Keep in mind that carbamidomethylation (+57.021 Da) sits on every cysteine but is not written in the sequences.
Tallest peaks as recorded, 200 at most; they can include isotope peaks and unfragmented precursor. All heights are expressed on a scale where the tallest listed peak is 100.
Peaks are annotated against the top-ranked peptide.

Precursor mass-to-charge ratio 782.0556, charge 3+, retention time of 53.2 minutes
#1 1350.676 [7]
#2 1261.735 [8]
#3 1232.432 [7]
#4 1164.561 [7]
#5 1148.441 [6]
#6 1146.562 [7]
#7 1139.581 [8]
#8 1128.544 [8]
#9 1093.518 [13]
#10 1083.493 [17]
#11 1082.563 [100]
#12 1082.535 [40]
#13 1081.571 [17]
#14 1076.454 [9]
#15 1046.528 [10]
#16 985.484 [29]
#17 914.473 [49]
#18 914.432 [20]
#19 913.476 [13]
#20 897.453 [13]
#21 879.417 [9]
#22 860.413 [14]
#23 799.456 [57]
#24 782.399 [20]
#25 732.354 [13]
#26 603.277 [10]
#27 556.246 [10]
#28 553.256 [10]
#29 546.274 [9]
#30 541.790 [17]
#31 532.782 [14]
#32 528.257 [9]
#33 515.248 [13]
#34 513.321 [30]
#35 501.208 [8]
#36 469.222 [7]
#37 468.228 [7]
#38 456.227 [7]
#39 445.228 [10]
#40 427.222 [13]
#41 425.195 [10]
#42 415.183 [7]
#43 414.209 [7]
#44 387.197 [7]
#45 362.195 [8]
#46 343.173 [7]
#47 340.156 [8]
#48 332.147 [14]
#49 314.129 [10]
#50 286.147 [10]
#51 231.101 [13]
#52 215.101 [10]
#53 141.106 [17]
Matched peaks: 513.32: y4, 799.46: y7 +GQT, 914.47: y8 +N(deam), 1082.56: y10 +PA, 541.79: y10++, 231.10: b2 +TE, 332.15: b3 +T, 445.23: b4 +I, 546.27: b5 +T, 286.15: y2-NH3, 897.45: y8-NH3, 532.78: y10-H2O++, 1350.68: y13-NH3, 314.13: b3-H2O, 427.22: b4-H2O, 528.26: b5-H2O, 732.35: b7-H2O, 860.41: b8-H2O
Proposed peptides:
#1 TETITGFQVDAVPAN(deam)GQTPIQR (confidence 90%)
Precursor error: -10.9 ppm | Bonds covered: 8 of 21 | Observed mass: 2343.145 Da

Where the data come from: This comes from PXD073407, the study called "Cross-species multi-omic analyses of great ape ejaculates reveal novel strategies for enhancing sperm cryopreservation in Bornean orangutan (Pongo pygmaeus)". Species in the dataset: Pan troglodytes and Pongo pygmaeus. Sample details: material: seminal plasma. Cleaved with trypsin. Recorded on Orbitrap Fusion.